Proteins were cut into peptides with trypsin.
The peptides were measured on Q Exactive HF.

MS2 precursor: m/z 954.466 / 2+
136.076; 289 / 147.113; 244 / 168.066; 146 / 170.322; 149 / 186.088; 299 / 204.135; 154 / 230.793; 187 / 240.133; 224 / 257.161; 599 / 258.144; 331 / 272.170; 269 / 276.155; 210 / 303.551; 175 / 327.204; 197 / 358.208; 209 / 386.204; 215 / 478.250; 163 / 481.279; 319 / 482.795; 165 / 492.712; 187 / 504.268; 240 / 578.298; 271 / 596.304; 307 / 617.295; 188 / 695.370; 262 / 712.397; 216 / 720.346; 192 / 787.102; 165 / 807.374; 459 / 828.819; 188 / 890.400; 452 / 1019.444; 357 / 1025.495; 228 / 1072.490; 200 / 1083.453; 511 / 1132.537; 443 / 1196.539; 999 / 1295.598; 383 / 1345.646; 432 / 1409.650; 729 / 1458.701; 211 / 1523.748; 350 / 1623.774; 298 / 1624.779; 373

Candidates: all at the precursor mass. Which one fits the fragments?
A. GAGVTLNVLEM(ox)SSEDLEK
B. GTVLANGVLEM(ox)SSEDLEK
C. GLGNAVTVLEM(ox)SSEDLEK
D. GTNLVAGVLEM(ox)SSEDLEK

Best fit: A

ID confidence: near certain
Peak annotations: 1196.539 y10 | 1409.650 y12 | 1083.453 y9 | 807.374 y7 | 1132.537 y10-CH4SO | 1345.646 y12-CH4SO | 1295.598 y11 | 1624.779 y14 iso1 | 258.144 y2-H2O | 481.279 b6-H2O | 596.304 b7-NH3 | 186.088 b3 | 1623.774 y14 | 695.370 b8-NH3 | 147.113 y1 | 504.268 y4 | 712.397 b8 | 386.204 b5 | 276.155 y2 | 358.208 a5 | 327.204 internal LNV | 720.346 y6